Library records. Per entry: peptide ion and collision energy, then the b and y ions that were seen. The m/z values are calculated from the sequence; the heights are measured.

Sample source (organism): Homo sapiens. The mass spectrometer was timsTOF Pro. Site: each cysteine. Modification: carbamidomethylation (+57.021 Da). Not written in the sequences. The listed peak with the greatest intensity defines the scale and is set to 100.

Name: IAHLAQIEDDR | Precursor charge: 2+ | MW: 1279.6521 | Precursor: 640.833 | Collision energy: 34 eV
290.146 | 73% [y2];
322.187 | 100% [b3];
405.173 | 37% [y3];
435.271 | 70% [b4];
506.309 | 30% [b5];
534.215 | 53% [y4];
634.367 | 49% [b6];
647.299 | 46% [y5];
775.358 | 63% [y6];
846.395 | 42% [y7];
876.494 | 62% [b8];
959.479 | 27% [y8];
991.521 | 11% [b9];
1096.538 | 41% [y9];
1167.575 | 11% [y10]

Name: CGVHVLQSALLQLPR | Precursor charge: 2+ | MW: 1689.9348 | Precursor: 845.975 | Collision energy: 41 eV
272.172 | 100% [y2];
317.128 | 54% [b3];
385.256 | 49% [y3];
454.187 | 61% [b4];
513.314 | 53% [y4];
553.255 | 40% [b5];
626.398 | 29% [y5];
666.339 | 49% [b6];
739.482 | 27% [y6];
794.398 | 70% [b7];
810.520 | 27% [y7];
897.552 | 52% [y8];
1025.610 | 27% [y9];
1138.694 | 12% [y10];
1178.635 | 28% [b11];
1306.694 | 40% [b12]

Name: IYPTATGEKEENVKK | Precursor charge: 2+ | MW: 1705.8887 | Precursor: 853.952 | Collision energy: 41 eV
275.208 | 59% [y2];
277.155 | 100% [b2];
374.207 | 37% [b3];
374.276 | 63% [y3];
488.319 | 12% [y4];
546.292 | 63% [b5];
617.362 | 37% [y5];
647.340 | 49% [b6];
704.361 | 45% [b7];
746.404 | 64% [y6];
833.404 | 12% [b8];
874.499 | 12% [y7];
961.499 | 30% [b9];
1060.563 | 13% [y9];
1090.542 | 12% [b10];
1161.611 | 58% [y10];
1232.648 | 16% [y11];
1333.696 | 46% [y12];
1430.749 | 28% [y13]

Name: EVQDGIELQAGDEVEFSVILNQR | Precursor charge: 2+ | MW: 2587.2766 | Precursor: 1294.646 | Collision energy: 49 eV
417.220 | 66% [y3];
529.225 | 19% [b5];
530.305 | 93% [y4];
642.309 | 100% [b6];
643.389 | 62% [y5];
742.457 | 38% [y6];
771.352 | 49% [b7];
829.489 | 50% [y7];
976.557 | 37% [y8];
1012.495 | 41% [b9];
1083.532 | 90% [b10];
1105.600 | 38% [y9];
1483.691 | 15% [b14]

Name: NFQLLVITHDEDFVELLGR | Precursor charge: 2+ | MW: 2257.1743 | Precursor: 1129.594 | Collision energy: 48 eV
262.119 | 23% [b2];
345.224 | 23% [y3];
390.177 | 27% [b3];
458.309 | 42% [y4];
503.261 | 100% [b4];
616.345 | 34% [b5];
715.414 | 23% [b6];
828.498 | 43% [b7];
833.488 | 34% [y7];
929.545 | 32% [b8];
948.515 | 12% [y8];
1192.584 | 23% [y10];
1329.643 | 6% [y11];
1425.701 | 14% [b12];
1430.691 | 35% [y12];
1543.775 | 5% [y13]

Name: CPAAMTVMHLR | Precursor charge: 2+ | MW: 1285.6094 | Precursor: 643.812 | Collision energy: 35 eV
258.091 | 28% [b2];
288.203 | 24% [y2];
329.128 | 100% [b3];
400.165 | 22% [b4];
425.262 | 27% [y3];
531.205 | 5% [b5];
556.302 | 8% [y4];
632.253 | 16% [b6];
655.371 | 28% [y5];
731.321 | 22% [b7];
756.419 | 56% [y6];
862.362 | 10% [b8];
887.459 | 22% [y7];
958.496 | 23% [y8];
1029.533 | 29% [y9];
1126.586 | 11% [y10]

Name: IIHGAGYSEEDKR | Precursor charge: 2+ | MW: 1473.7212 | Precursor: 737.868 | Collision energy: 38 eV
227.175 | 8% [b2];
303.214 | 83% [y2];
364.234 | 100% [b3];
418.241 | 65% [y3];
421.256 | 51% [b4];
492.293 | 55% [b5];
547.283 | 35% [y4];
676.326 | 8% [y5];
712.378 | 7% [b7];
763.358 | 9% [y6];
926.421 | 46% [y7];
983.443 | 7% [y8];
1054.480 | 37% [y9];
1111.501 | 80% [y10];
1172.522 | 23% [b11];
1248.560 | 61% [y11]

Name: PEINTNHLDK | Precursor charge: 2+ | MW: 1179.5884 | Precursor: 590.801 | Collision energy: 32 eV
227.103 | 100% [b2];
340.187 | 30% [b3];
375.224 | 35% [y3];
512.283 | 33% [y4];
626.326 | 38% [y5];
669.320 | 40% [b6];
727.373 | 40% [y6];
806.379 | 30% [b7];
841.416 | 47% [y7];
954.500 | 67% [y8];
1034.490 | 39% [b9];
1083.543 | 19% [y9]

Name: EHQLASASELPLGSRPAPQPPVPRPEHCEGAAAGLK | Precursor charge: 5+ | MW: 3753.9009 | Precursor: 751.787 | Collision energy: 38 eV
267.109 | 55% [b2];
317.218 | 100% [y3];
388.255 | 48% [y4];
395.167 | 88% [b3];
438.716 | 95% [y9++];
459.293 | 26% [y5];
508.251 | 22% [b4];
579.289 | 46% [b5];
582.288 | 12% [b11++];
587.351 | 26% [y7];
666.321 | 69% [b6];
716.394 | 71% [y8];
737.358 | 46% [b7];
746.870 | 28% [y14++];
824.390 | 64% [b8];
844.930 | 82% [y16++];
893.457 | 25% [y17++];
953.432 | 43% [b9];
985.508 | 22% [b19++];
1492.733 | 38% [y14]

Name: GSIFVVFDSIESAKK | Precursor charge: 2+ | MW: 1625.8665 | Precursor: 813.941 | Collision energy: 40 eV
258.145 | 19% [b3];
275.208 | 82% [y2];
346.245 | 39% [y3];
405.213 | 49% [b4];
433.277 | 60% [y4];
504.282 | 38% [b5];
562.320 | 84% [y5];
603.350 | 64% [b6];
675.404 | 100% [y6];
750.419 | 38% [b7];
762.436 | 40% [y7];
877.463 | 46% [y8];
1024.531 | 58% [y9];
1123.599 | 76% [y10];
1222.668 | 46% [y11];
1369.736 | 58% [y12];
1482.820 | 10% [y13]

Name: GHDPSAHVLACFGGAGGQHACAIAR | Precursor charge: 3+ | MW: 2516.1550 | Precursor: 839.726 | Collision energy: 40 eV
246.156 | 21% [y2];
310.115 | 100% [b3];
359.240 | 4% [y3];
399.706 | 24% [y7++];
401.186 | 34% [b8++];
407.167 | 19% [b4];
430.277 | 13% [y4];
457.728 | 24% [b9++];
492.246 | 19% [y9++];
493.246 | 32% [b10++];
520.756 | 18% [y10++];
556.275 | 18% [y11++];
565.237 | 12% [b6];
573.261 | 22% [b11++];
584.786 | 34% [y12++];
590.308 | 15% [y5];
613.296 | 31% [y13++];
646.796 | 8% [b12++];
661.345 | 39% [y6];
702.295 | 9% [b7];
703.817 | 29% [b14++];
739.336 | 25% [b15++];
766.846 | 19% [y15++];
767.846 | 38% [b16++];
796.357 | 14% [b17++];
798.404 | 11% [y7];
801.364 | 19% [b8];
802.364 | 29% [y16++];
858.906 | 15% [y17++];
860.386 | 14% [b18++];
908.441 | 53% [y18++];
914.448 | 17% [b9];
926.463 | 37% [y8];
964.434 | 9% [b20++];
976.970 | 16% [y19++];
983.484 | 10% [y9];
985.485 | 8% [b10];
1012.489 | 8% [y20++];
1040.505 | 21% [y10];
1056.005 | 11% [y21++];
1079.968 | 15% [b22++];
1104.531 | 4% [y22++];
1111.542 | 9% [y11];
1162.045 | 13% [y23++];
1168.564 | 10% [y12];
1172.029 | 13% [b24++];
1225.585 | 19% [y13];
1230.574 | 14% [y24++];
1349.606 | 8% [b13];
1372.654 | 11% [y14];
1477.664 | 5% [b15]

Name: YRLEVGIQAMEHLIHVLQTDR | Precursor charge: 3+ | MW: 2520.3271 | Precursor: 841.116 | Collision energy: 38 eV
391.194 | 46% [y3];
434.735 | 100% [y7++];
491.277 | 16% [y8++];
515.788 | 48% [b9++];
519.252 | 45% [y4];
547.819 | 21% [y9++];
562.298 | 13% [b4];
616.349 | 40% [y10++];
632.336 | 32% [y5];
645.829 | 28% [b11++];
714.359 | 48% [b12++];
718.388 | 44% [b6];
731.405 | 46% [y6];
770.901 | 32% [b13++];
781.909 | 44% [y13++];
827.443 | 50% [b14++];
831.472 | 15% [b7];
868.464 | 54% [y7];
895.972 | 30% [b15++];
981.548 | 17% [y8];
1002.048 | 16% [b17++];
1030.568 | 25% [b9];
1045.047 | 56% [y18++];
1094.632 | 15% [y9];
1161.609 | 17% [b10];
1174.115 | 8% [b20++];
1231.691 | 25% [y10];
1360.733 | 31% [y11]